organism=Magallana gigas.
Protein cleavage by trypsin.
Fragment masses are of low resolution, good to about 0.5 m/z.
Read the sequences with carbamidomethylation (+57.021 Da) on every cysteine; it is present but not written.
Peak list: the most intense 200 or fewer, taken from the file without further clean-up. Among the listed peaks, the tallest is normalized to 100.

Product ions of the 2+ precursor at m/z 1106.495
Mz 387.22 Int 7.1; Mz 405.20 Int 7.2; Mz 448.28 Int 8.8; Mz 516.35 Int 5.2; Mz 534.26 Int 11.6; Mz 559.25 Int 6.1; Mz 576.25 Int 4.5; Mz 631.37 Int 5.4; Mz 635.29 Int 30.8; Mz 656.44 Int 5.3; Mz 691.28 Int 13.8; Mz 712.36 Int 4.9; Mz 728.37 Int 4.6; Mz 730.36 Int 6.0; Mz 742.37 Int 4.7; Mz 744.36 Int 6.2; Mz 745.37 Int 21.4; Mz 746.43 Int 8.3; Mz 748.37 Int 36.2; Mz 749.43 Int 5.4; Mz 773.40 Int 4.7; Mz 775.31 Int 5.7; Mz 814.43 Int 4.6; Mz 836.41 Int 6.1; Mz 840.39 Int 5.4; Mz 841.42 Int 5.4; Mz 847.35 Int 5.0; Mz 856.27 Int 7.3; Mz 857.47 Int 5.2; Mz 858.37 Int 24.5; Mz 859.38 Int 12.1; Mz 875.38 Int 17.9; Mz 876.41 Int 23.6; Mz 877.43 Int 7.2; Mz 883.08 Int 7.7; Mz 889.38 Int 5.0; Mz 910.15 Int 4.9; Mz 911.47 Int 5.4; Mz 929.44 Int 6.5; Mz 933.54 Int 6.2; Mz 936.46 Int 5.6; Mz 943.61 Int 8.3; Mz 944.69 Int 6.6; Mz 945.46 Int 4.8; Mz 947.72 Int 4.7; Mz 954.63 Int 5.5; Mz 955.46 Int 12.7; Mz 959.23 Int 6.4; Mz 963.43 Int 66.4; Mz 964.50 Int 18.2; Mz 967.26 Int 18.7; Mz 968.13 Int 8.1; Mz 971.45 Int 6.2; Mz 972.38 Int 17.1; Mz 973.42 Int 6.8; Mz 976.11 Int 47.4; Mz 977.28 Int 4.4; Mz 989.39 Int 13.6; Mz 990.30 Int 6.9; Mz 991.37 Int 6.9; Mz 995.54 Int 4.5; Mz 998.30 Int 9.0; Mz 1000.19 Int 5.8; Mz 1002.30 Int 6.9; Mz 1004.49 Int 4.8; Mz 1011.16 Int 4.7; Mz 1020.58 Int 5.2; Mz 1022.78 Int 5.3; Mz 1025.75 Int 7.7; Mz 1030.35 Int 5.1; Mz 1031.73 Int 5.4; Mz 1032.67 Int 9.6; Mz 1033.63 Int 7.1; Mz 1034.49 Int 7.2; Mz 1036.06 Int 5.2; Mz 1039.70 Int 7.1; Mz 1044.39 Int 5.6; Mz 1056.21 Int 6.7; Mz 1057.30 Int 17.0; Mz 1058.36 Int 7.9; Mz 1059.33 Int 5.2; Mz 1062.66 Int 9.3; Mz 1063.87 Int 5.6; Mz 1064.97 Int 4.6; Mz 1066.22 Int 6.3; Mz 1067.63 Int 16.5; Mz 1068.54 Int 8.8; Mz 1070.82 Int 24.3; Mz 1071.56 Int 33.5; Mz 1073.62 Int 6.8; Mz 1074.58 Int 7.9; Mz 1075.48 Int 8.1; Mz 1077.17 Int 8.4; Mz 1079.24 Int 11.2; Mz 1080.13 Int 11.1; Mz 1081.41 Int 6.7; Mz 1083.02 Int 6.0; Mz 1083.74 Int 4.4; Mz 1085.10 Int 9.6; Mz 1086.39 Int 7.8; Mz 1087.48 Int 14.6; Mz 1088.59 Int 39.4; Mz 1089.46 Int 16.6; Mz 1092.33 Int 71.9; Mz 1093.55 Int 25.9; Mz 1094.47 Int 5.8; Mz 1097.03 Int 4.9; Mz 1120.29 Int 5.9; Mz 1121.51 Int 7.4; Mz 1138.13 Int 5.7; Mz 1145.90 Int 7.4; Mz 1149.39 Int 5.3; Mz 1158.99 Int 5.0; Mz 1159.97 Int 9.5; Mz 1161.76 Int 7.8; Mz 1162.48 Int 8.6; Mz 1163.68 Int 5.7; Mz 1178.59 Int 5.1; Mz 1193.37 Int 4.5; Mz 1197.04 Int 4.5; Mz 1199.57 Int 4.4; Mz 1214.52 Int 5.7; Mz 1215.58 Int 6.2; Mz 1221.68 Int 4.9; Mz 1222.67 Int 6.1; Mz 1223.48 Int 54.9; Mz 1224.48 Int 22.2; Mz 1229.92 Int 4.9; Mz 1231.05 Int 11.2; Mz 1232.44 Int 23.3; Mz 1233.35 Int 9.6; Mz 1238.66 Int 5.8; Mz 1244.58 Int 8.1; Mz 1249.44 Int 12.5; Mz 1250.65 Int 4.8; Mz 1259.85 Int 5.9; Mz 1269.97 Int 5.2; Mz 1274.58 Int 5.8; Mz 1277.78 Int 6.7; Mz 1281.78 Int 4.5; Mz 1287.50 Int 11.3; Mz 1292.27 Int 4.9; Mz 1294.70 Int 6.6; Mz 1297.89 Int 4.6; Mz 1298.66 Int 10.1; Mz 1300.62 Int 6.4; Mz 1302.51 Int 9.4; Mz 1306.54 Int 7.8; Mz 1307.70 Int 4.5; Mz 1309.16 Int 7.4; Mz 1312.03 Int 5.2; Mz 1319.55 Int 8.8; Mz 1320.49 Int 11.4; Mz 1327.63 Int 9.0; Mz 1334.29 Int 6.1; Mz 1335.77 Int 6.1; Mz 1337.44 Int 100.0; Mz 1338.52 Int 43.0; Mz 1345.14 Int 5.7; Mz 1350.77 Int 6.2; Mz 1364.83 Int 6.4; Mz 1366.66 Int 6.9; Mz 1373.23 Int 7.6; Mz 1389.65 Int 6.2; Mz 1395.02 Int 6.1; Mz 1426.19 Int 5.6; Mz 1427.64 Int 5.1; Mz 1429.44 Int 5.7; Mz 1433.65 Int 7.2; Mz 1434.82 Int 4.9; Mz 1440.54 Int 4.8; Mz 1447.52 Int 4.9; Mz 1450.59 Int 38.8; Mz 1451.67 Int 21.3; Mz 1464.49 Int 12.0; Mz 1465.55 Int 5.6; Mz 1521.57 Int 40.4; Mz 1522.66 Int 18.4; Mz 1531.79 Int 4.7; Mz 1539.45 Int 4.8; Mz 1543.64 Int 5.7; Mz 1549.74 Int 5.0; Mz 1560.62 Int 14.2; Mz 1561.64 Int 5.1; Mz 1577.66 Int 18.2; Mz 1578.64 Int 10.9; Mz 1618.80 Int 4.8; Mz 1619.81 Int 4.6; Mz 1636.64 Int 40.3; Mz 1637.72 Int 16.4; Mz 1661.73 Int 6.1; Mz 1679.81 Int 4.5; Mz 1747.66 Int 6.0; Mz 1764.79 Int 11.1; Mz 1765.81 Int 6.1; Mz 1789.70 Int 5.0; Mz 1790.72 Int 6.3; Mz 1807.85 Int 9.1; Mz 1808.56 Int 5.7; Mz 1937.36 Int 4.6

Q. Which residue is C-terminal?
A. K, lysine.

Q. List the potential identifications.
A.
  FNWQDALNMESQLTEEEK, probability 99%

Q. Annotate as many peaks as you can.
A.
405.20,y3
448.28,b3
534.26,y4
559.25,b4-NH3
576.25,b4
635.29,y5
691.28,b5
745.37,b6-NH3
746.43,b6-NH3 M+1
748.37,y6
749.43,y6 M+1
847.35,a7
858.37,y7-H2O or b7-NH3
875.38,b7
876.41,y7
877.43,y7 M+1
963.43,y8
964.50,y8 M+1
971.45,b8-H2O
972.38,b8-NH3
973.42,b8-NH3 M+1
976.11,y16²⁺
989.39,b8
990.30,b8 M+1
1075.48,y9-NH3
1092.33,y9
1223.48,y10
1224.48,y10 M+1
1232.44,b10-NH3
1233.35,b10-NH3 M+1
1249.44,b10
1319.55,y11-H2O or b11-NH3
1320.49,y11-NH3
1337.44,y11
1338.52,y11 M+1
1447.52,b12-NH3
1450.59,y12
1451.67,y12 M+1
1464.49,b12
1465.55,b12 M+1
1521.57,y13
1522.66,y13 M+1
1560.62,b13-NH3
1561.64,b13-NH3 M+1
1577.66,b13
1578.64,b13 M+1
1636.64,y14
1637.72,y14 M+1
1661.73,b14-NH3
1747.66,y15-NH3
1764.79,y15
1765.81,y15 M+1
1789.70,b15-H2O
1790.72,b15-NH3
1807.85,b15

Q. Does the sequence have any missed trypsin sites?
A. No missed sites.

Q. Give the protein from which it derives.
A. glutaryl-CoA dehydrogenase (ETF) (A0A8W8I674), residues 47 to 64.

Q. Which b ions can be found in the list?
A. b3, b4, b5, b7, b8, b10, b12, b13 and b15.

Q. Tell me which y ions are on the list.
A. y3, y4, y5, y6, y7, y8, y9, y10, y11, y12, y13, y14, y15 and y16.